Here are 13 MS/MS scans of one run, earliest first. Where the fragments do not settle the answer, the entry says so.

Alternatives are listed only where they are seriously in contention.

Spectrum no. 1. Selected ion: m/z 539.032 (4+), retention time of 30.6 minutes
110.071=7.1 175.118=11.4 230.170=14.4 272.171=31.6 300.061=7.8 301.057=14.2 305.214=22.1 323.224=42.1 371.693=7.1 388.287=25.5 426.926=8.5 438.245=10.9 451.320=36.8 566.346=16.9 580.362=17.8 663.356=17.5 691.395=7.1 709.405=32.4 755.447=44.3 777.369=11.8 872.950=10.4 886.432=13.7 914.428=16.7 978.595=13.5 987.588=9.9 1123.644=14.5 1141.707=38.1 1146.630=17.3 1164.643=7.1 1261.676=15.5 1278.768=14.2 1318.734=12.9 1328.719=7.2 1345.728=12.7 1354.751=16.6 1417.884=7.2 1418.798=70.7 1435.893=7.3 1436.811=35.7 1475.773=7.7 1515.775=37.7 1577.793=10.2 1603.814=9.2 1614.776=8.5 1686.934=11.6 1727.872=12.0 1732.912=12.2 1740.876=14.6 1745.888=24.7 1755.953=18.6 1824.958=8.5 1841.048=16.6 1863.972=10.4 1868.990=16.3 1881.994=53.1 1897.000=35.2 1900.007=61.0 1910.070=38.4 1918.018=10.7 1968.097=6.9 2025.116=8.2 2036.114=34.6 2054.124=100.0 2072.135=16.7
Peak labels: 110.071 [immonium H] | 305.214 [tag ion] | 426.926 [y5^3+] | 451.320 [y1] | 580.362 [y2] | 691.395 [y3-H2O] | 709.405 [y3] | 777.369 [b6-H3PO4] | 914.428 [b7-H3PO4] | 1141.707 [y4] | 1278.768 [y5] | 1475.773 [b9-H3PO4]
Possible peptides:
- [TMTpro]-SGSGS[Phospho]DHK[TMTpro]EEK[TMTpro] | 40%
- [TMTpro]-S[Phospho]GSGSDHK[TMTpro]EEK[TMTpro] | 35%
- [TMTpro]-SGS[Phospho]GSDHK[TMTpro]EEK[TMTpro] | 25%
The site of the modification is ambiguous.
Protein match: Inositol hexakisphosphate kinase 1 (Ip6k1, Q6PD10)

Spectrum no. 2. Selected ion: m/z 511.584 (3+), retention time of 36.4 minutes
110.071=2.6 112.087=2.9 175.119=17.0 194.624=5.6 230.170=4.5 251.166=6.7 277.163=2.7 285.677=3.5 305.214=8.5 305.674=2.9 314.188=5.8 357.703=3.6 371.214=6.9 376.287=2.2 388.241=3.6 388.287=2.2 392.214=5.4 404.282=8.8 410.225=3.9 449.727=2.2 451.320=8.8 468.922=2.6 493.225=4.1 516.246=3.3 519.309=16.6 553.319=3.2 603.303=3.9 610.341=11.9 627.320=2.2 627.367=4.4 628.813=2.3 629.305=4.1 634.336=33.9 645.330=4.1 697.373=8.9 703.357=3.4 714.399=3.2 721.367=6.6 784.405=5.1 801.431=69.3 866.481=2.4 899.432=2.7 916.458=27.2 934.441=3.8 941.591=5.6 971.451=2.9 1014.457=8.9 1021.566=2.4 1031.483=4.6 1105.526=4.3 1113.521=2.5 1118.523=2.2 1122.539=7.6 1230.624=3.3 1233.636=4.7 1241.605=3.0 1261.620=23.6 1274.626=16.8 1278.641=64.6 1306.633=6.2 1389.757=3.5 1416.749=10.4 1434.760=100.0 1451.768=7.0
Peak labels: 112.087 [immonium R-NH3] | 175.119 [y1] | 194.624 [y3^2+] | 251.166 [y4^2+] | 285.677 [y5-H3PO4^2+] | 305.214 [tag ion] | 357.703 [y7-H3PO4^2+] | 371.214 [y3-NH3] | 376.287 [a1] | 388.241 [y3] | 404.282 [b1] | 516.246 [y10-H3PO4^2+] | 519.309 [b2] | 627.367 [y6-H3PO4] | 634.336 [b3] | 703.357 [b4-H2O] | 714.399 [y7-H3PO4] | 721.367 [b4] | 801.431 [y8-H3PO4] | 916.458 [y9-H3PO4] | 934.441 [b7-H3PO4] | 1031.483 [y10-H3PO4]
Possible peptides:
- [TMTpro]-VDDSSGS[Phospho]IGRR | 98%
Bonds covered: 7 of 10
Protein match: Glycine--tRNA ligase (Gars1, Q9CZD3)
Order taken from the database: S5-S7, G9-R10

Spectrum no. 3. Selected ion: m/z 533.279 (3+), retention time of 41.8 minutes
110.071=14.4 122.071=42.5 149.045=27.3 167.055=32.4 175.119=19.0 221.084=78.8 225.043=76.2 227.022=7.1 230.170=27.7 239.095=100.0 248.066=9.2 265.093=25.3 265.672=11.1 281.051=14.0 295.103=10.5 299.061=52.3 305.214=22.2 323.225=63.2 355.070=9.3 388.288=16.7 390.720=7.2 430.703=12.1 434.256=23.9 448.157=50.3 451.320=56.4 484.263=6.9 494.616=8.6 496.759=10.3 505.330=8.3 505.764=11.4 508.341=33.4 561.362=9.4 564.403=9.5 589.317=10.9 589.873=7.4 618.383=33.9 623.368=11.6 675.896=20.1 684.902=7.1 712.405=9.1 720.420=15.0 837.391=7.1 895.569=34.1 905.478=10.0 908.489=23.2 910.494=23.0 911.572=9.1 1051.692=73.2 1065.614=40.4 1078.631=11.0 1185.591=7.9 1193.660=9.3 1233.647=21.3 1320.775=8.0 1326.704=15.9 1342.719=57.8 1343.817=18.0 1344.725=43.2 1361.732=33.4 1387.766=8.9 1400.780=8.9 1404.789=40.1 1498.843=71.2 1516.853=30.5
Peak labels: 265.672 [b2-H2O^2+] | 305.214 [tag ion] | 390.720 [b4-H3PO4^2+] | 430.703 [b4-H2O^2+] | 451.320 [y1] | 496.759 [b6-H3PO4^2+] | 508.341 [y2] | 623.368 [y3] | 720.420 [y4]
Possible peptides:
- [TMTpro]-RSYS[Phospho]PDGK[TMTpro] | 55%
- [TMTpro]-RS[Phospho]YSPDGK[TMTpro] | 30%
The site of the modification is ambiguous.

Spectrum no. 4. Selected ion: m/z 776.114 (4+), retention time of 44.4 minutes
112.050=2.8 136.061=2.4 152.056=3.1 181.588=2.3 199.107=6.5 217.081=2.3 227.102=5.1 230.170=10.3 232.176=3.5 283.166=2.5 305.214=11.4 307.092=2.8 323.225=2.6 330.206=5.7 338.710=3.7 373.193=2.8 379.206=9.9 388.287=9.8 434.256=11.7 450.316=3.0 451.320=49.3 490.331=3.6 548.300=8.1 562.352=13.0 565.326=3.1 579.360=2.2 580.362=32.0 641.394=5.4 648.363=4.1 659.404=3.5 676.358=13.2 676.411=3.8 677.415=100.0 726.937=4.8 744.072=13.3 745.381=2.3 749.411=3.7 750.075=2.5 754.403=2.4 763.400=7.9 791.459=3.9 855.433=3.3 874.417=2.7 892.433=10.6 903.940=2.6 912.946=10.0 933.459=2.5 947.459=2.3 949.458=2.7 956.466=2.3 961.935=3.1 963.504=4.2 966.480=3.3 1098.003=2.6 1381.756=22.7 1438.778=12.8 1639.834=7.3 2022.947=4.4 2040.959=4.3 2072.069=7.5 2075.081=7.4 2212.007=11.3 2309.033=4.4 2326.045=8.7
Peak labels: 199.107 [PE-CO internal] | 217.081 [SE internal] | 227.102 [PE internal] | 305.214 [tag ion] | 330.206 [y3-H2O^2+] | 434.256 [b1] | 451.320 [y1] | 490.331 [GK[TMTpro] internal] | 548.300 [b2] | 562.352 [y2-H2O] | 580.362 [y2] | 648.363 [a3] | 659.404 [y3-H2O] | 676.358 [b3] | 677.415 [y3] | 745.381 [b4-H2O] | 754.403 [b9-H3PO4^2+] | 791.459 [y4] | 855.433 [b11-H3PO4^2+] | 874.417 [b5-H2O] | 892.433 [b5] | 912.946 [b12-H3PO4^2+] | 949.458 [b6] | 956.466 [b13-H3PO4^2+] | 961.935 [b12^2+] | 963.504 [y6] | 1381.756 [b7] | 1438.778 [b8] | 2040.959 [b14-H3PO4]
Possible peptides:
- [TMTpro]-ENQSEGK[TMTpro]GS[Phospho]DSDSEGDNPEK[TMTpro] | 90%
- [TMTpro]-ENQSEGK[TMTpro]GSDS[Phospho]DSEGDNPEK[TMTpro] | 10%
The site of the modification is ambiguous.
Bonds covered: 13 of 19
Protein match: Vacuolar protein sorting-associated protein 4A (Vps4a, Q8VEJ9)
Order taken from the database: S4-E5, S9-D12, S13-E14, G15-D16

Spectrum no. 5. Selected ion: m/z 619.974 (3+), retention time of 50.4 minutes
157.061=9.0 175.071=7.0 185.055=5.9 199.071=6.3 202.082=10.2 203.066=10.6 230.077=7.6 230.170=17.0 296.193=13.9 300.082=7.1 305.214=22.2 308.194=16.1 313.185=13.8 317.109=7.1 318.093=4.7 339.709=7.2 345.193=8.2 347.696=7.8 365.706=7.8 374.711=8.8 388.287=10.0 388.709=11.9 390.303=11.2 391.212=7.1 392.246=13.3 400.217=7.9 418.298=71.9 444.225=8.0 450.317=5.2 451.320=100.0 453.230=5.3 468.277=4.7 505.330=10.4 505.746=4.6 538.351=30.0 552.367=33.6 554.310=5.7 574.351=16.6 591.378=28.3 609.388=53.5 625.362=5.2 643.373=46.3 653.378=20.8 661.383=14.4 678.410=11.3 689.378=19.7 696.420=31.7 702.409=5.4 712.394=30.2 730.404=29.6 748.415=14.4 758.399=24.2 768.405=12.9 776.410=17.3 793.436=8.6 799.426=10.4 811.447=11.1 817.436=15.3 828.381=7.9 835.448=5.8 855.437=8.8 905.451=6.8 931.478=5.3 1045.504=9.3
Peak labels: 157.061 [SS-H2O internal] | 175.071 [SS internal] | 185.055 [DS-H2O internal] | 202.082 [SN internal] | 203.066 [DS internal] | 230.077 [ND internal] | 296.193 [y3-H2O^2+] | 305.214 [tag ion] | 317.109 [SND internal] | 339.709 [y4-H2O^2+] | 390.303 [a1] | 418.298 [b1] | 451.320 [y1] | 505.330 [b2] | 552.367 [y2] | 574.351 [b3-H3PO4] | 591.378 [y3-H2O] | 609.388 [y3] | 661.383 [b4-H3PO4] | 678.410 [y4-H2O] | 696.420 [y4] | 748.415 [b5-H3PO4] | 793.436 [y5-H2O] | 811.447 [y5] | 828.381 [b5-H2O] | 835.448 [b6-H3PO4]
Possible peptides:
- [TMTpro]-LSS[Phospho]SSSNDSGTK[TMTpro] | 60%
- [TMTpro]-LSSS[Phospho]SSNDSGTK[TMTpro] | 25%
- [TMTpro]-LSSSS[Phospho]SNDSGTK[TMTpro] | 10%
The site of the modification is ambiguous.
Protein match: AHNAK nucleoprotein (Ahnak, E9Q616)

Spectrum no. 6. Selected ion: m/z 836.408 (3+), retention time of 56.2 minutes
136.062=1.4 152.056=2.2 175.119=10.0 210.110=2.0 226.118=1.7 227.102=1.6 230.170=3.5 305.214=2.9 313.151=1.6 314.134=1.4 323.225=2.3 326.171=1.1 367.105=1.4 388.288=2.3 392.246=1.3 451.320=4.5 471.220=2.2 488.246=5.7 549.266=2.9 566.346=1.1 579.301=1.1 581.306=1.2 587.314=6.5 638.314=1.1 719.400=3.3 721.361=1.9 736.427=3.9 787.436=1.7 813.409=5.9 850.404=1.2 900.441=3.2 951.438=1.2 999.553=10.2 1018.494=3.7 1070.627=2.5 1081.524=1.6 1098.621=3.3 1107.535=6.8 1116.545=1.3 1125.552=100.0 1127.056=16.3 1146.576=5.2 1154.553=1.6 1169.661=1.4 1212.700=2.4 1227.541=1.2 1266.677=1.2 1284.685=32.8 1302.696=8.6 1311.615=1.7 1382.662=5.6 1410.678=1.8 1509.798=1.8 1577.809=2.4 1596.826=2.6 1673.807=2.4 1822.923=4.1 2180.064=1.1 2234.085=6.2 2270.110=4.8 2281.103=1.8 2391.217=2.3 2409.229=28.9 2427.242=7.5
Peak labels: 175.119 [y1] | 226.118 [PQ internal] | 227.102 [PE internal] | 305.214 [tag ion] | 313.151 [PQS internal] | 314.134 [SPE internal] | 326.171 [PEV internal] | 392.246 [b1] | 471.220 [y4-NH3] | 488.246 [y4] | 549.266 [b7^2+] | 587.314 [y5] | 638.314 [PQSPEV internal] | 719.400 [b4-NH3] | 736.427 [b4] | 813.409 [y7] | 900.441 [y8] | 999.553 [b7-H3PO4] | 1098.621 [b8-H3PO4] | 1107.535 [y10-H2O] | 1125.552 [y10] | 1169.661 [b9-H3PO4] | 1284.685 [b10-H3PO4] | 1311.615 [y12] | 1382.662 [b10] | 1410.678 [y13] | 1509.798 [b12-H3PO4] | 1596.826 [b13-H3PO4] | 1673.807 [y16-H3PO4] | 1822.923 [b15-H3PO4]
Possible peptides:
- [TMTpro]-SSTRPPS[Phospho]VADPQSPEVPTDR | 99%
Bonds covered: 10 of 19
Protein match: WW domain binding protein 1-like (Wbp1l, Q8BGW2)
Order taken from the database: S2-R4, P5-S7, A9-D10, P11-Q12, P14-E15, P17-D19

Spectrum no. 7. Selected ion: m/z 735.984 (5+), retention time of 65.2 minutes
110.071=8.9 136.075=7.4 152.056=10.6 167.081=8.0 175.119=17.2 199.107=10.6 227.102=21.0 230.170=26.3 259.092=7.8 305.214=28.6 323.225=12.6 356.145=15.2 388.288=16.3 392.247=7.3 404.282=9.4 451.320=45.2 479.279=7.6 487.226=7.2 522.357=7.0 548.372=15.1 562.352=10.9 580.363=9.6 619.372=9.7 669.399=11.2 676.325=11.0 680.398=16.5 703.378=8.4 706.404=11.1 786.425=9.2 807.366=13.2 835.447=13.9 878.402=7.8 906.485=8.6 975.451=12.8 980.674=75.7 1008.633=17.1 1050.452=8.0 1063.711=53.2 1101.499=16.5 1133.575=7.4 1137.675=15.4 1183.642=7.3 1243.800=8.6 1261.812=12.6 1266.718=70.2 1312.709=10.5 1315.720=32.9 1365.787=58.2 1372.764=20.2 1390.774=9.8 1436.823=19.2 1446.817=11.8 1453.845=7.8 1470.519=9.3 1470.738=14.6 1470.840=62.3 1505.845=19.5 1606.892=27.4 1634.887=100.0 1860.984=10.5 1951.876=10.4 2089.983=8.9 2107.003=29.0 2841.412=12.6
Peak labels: 199.107 [PT internal] | 227.102 [EP internal] | 259.092 [EE internal] | 305.214 [tag ion] | 356.145 [EPE internal] | 392.247 [b1] | 451.320 [y1] | 479.279 [b2] | 562.352 [K[TMTpro]E internal] | 680.398 [y6^2+] | 980.674 [y3] | 1008.633 [b4] | 1063.711 [y4-H3PO4] | 1137.675 [b5] | 1261.812 [y6-H3PO4] | 1266.718 [b6] | 1365.787 [b7] | 1436.823 [b8] | 1446.817 [y7] | 1505.845 [b9-H3PO4] | 1634.887 [b10-H3PO4] | 1860.984 [b12-H3PO4]
Possible peptides:
- [TMTpro]-SSPK[TMTpro]EEVAS[Phospho]EPEEAASPTT[Phospho]PK[TMTpro]K[TMTpro] | 75%
- [TMTpro]-SSPK[TMTpro]EEVASEPEEAAS[Phospho]PTT[Phospho]PK[TMTpro]K[TMTpro] | 20%
The site of the modification is ambiguous.
Protein match: Nucleolar protein 56 (Nop56, Q9D6Z1)

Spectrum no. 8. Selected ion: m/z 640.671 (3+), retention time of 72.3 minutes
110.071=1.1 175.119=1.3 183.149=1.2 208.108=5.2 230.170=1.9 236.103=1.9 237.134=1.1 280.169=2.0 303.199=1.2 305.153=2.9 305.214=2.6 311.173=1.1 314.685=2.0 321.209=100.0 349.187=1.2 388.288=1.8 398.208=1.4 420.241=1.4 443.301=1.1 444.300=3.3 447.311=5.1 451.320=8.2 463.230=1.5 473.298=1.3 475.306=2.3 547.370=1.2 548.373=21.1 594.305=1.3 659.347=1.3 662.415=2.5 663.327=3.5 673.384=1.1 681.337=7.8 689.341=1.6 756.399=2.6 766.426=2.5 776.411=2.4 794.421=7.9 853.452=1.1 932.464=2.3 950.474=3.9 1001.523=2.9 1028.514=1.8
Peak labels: 305.214 [tag ion] | 420.241 [b1] | 451.320 [y1] | 548.373 [y2] | 594.305 [b3] | 662.415 [y3] | 663.327 [b4-H2O] | 681.337 [b4] | 766.426 [a5] | 776.411 [b5-H2O] | 794.421 [b5] | 950.474 [b7-H3PO4]
Possible peptides:
- [TMTpro]-DSSSLSS[Phospho]PLNPK[TMTpro] | 80%
- [TMTpro]-DSSSLS[Phospho]SPLNPK[TMTpro] | 15%
The site of the modification is ambiguous.
Protein match: Tyrosine-protein kinase BAZ1B (Baz1b, Q9Z277)

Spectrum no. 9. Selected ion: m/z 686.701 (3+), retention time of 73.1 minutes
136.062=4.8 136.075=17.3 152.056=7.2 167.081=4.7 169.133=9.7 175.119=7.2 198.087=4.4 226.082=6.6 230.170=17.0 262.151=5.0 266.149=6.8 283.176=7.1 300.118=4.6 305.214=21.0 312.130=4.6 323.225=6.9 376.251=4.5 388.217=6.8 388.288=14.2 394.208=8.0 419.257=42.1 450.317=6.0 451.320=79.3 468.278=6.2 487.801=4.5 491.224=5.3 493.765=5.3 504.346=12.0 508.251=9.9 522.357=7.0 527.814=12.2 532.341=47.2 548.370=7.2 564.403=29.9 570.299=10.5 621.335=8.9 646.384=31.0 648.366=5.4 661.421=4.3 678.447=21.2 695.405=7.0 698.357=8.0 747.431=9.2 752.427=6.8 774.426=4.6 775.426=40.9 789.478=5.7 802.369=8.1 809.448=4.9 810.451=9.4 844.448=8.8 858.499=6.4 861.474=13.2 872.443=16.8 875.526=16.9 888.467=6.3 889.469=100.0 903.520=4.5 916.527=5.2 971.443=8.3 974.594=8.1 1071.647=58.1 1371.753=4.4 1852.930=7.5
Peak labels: 305.214 [tag ion] | 419.257 [b1] | 451.320 [y1] | 487.801 [y6-H3PO4^2+] | 504.346 [a2] | 532.341 [b2] | 564.403 [y2] | 646.384 [b3] | 661.421 [y3-NH3] | 678.447 [y3] | 747.431 [a4] | 775.426 [b4] | 789.478 [y4-NH3] | 861.474 [a5] | 872.443 [b5-NH3] | 875.526 [y5-H3PO4] | 889.469 [b5] | 974.594 [y6-H3PO4] | 1071.647 [y7-H3PO4]
Possible peptides:
- [TMTpro]-NINENPVS[Phospho]QNLK[TMTpro] | 99%
Bonds covered: 8 of 11
Protein match: Breast cancer type 1 susceptibility protein homolog (Brca1, P48754)
Order taken from the database: P6-Q9

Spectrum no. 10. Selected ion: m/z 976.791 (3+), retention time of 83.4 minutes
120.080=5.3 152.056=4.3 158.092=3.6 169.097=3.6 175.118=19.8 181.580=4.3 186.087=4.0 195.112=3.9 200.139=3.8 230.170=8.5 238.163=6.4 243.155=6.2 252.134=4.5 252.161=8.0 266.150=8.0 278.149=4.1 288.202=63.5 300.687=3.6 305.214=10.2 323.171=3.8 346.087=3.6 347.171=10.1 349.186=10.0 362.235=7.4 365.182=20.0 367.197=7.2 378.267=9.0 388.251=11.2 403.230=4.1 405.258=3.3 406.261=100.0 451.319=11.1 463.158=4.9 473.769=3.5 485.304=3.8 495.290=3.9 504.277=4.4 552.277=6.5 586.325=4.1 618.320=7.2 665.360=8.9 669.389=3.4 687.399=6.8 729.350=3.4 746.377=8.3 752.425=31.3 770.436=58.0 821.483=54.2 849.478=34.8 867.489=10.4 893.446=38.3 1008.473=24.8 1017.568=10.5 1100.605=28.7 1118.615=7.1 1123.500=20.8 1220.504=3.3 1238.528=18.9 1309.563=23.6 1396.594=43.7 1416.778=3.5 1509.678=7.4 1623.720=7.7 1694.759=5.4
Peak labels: 120.080 [immonium F] | 158.092 [y1-NH3] | 169.097 [PA internal] | 175.118 [y1] | 186.087 [AN internal] | 195.112 [PP internal] | 266.150 [PPA internal] | 288.202 [y2] | 305.214 [tag ion] | 346.087 [DDD internal] | 365.182 [y6-NH3^2+] | 367.197 [PPAT internal] | 378.267 [a1] | 403.230 [y3] | 406.261 [b1] | 463.158 [PPST[Phospho] internal] | 485.304 [b2-H2O] | 504.277 [y4] | 552.277 [PPATAN internal] | 618.320 [y5] | 669.389 [b4-H2O] | 687.399 [b4] | 729.350 [y6-NH3] | 746.377 [y6] | 770.436 [b5-H3PO4] | 867.489 [b6-H3PO4] | 893.446 [y7] | 1008.473 [y8] | 1123.500 [y9] | 1238.528 [y10] | 1309.563 [y11] | 1396.594 [y12] | 1509.678 [y13] | 1623.720 [y14] | 1694.759 [y15]
Possible peptides:
- [TMTpro]-TPPST[Phospho]PPATANLSADDDFQNTDLR | 95%
Bonds covered: 17 of 23
Protein match: Deoxynucleoside triphosphate triphosphohydrolase SAMHD1 (Samhd1, Q60710)
Order taken from the database: P2-S4, T5-T9

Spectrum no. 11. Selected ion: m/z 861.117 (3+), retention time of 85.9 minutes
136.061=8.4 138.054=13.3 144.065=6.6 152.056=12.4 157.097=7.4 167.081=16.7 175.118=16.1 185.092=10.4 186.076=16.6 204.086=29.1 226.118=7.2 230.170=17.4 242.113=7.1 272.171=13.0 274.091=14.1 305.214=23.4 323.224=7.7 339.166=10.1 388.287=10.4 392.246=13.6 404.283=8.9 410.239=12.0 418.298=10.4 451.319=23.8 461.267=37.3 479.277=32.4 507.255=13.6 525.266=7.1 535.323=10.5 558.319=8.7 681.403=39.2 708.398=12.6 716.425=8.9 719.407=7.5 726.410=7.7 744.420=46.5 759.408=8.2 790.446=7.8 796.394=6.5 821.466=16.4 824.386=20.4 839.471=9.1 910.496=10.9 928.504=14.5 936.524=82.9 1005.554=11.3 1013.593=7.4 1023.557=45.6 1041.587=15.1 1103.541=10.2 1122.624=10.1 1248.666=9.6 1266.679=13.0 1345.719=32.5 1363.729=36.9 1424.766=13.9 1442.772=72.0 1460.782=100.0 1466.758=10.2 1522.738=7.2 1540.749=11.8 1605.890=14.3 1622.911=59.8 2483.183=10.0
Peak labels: 157.097 [SP-CO internal] | 167.081 [SP-H2O internal] | 175.118 [y1] | 185.092 [SP internal] | 226.118 [PQ internal] | 242.113 [SPG internal] | 272.171 [y2] | 305.214 [tag ion] | 392.246 [b1] | 410.239 [PQAL internal] | 461.267 [b2-H2O] | 479.277 [b2] | 558.319 [b3-H2O] | 681.403 [y6] | 716.425 [a5] | 726.410 [b5-H2O] | 744.420 [b5] | 821.466 [y8-H2O] | 839.471 [y8] | 910.496 [b7-H2O] | 928.504 [b7] | 936.524 [y9] | 1005.554 [y10-H2O] | 1013.593 [a8] | 1023.557 [y10] | 1041.587 [b8] | 1122.624 [y11] | 1248.666 [y13-H3PO4] | 1345.719 [y14-H3PO4] | 1442.772 [y15-H3PO4] | 1522.738 [y15-H2O] | 1540.749 [y15]
Possible peptides:
- [TMTpro]-SSPPAPSLPPGS[Phospho]VSPGTPQALPR | 50%
- [TMTpro]-SSPPAPS[Phospho]LPPGSVSPGTPQALPR | 40%
- [TMTpro]-SS[Phospho]PPAPSLPPGSVSPGTPQALPR | 5%
The site of the modification is ambiguous.
Protein match: SH3 domain-binding protein 1 (Sh3bp1, P55194)

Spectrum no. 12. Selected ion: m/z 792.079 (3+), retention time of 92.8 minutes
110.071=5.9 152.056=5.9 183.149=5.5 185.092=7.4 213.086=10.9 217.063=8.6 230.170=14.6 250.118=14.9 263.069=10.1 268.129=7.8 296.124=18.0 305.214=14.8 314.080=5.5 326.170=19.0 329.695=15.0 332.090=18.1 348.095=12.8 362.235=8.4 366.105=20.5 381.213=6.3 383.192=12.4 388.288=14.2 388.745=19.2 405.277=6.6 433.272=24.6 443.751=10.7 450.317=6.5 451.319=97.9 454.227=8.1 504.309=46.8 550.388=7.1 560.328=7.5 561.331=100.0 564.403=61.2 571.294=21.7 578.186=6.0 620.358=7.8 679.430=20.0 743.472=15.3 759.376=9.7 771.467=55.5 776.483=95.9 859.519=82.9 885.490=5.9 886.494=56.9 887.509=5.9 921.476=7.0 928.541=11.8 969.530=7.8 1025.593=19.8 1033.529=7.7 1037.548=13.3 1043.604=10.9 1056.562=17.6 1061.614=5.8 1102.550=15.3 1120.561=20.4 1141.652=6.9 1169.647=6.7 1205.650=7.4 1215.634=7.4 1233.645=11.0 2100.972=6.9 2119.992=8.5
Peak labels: 185.092 [PS internal] | 213.086 [PD internal] | 263.069 [DM[Oxidation] internal] | 305.214 [tag ion] | 326.170 [PLD internal] | 348.095 [PST[Phospho]-H2O internal] | 362.235 [b1] | 366.105 [PST[Phospho] internal] | 383.192 [GPLD internal] | 388.745 [y4^2+] | 405.277 [a2] | 433.272 [b2] | 451.319 [y1] | 504.309 [b3] | 561.331 [b4] | 564.403 [y2] | 571.294 [y7^2+] | 578.186 [PST[Phospho]PD internal] | 679.430 [y3] | 743.472 [a6] | 771.467 [b6] | 776.483 [y4] | 859.519 [y5-H3PO4] | 886.494 [b7] | 969.530 [b8-CH4SO] | 1033.529 [b8] | 1043.604 [y7-H3PO4] | 1056.562 [b9-CH4SO] | 1102.550 [b9-H2O] | 1120.561 [b9] | 1169.647 [b10-CH4SO] | 1205.650 [a10] | 1215.634 [b10-H2O] | 1233.645 [b10]
Possible peptides:
- [TMTpro]-GAAGPLDM[Oxidation]SLPST[Phospho]PDIK[TMTpro] | 85%
- [TMTpro]-GAAGPLDM[Oxidation]SLPS[Phospho]TPDIK[TMTpro] | 15%
The site of the modification is ambiguous.
Bonds covered: 13 of 16
Order taken from the database: P5-L6, P11-T13

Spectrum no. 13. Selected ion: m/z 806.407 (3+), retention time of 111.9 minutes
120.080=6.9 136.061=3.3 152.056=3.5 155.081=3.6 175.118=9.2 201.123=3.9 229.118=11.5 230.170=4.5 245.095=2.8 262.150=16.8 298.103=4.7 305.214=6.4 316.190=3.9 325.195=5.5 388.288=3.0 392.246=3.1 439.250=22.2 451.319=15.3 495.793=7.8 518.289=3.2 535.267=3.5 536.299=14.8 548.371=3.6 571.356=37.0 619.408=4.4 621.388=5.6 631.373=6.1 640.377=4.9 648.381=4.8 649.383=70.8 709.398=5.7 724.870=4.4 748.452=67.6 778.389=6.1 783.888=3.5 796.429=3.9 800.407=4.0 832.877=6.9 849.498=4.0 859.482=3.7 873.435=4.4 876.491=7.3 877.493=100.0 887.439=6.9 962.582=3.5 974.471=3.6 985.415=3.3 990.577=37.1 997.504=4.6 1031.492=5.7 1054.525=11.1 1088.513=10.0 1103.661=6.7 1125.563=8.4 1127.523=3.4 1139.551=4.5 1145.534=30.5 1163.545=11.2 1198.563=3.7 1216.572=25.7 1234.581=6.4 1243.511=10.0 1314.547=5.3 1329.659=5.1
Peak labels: 175.118 [y1] | 201.123 [SI internal] | 229.118 [VE internal] | 262.150 [y2] | 305.214 [tag ion] | 392.246 [b1] | 518.289 [b3-H2O] | 536.299 [b3] | 571.356 [y5] | 621.388 [a4] | 631.373 [b4-H2O] | 640.377 [y6-H3PO4] | 649.383 [b4] | 748.452 [b5] | 800.407 [precursor-H2O^3+] | 849.498 [a6] | 859.482 [b6-H2O] | 877.493 [b6] | 887.439 [y8-H3PO4] | 962.582 [a7] | 974.471 [y9-H3PO4] | 985.415 [y8] | 990.577 [b7] | 1031.492 [y10-H3PO4] | 1088.513 [y11-H3PO4] | 1103.661 [b8] | 1145.534 [y12-H3PO4] | 1216.572 [y13-H3PO4] | 1243.511 [y12] | 1314.547 [y13] | 1329.659 [y14-H3PO4]
Possible peptides:
- [TMTpro]-SGSIVELLAGGGSSC[Carbamidomethyl]S[Phospho]PVLSR | 99%
Bonds covered: 12 of 20
Protein match: Huntingtin (Htt, P42859)
Order taken from the database: G2-S3, G10-S13, S14-S16, P17-L19

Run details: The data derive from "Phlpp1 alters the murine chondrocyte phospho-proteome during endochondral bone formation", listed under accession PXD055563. The sample derives from Mus musculus. Experimental condition: material: chondrocytes; extract: phosphopeptide enriched (Fe-NTA); fraction: 08. Digest: trypsin. Acquisition was done on Orbitrap Fusion Lumos.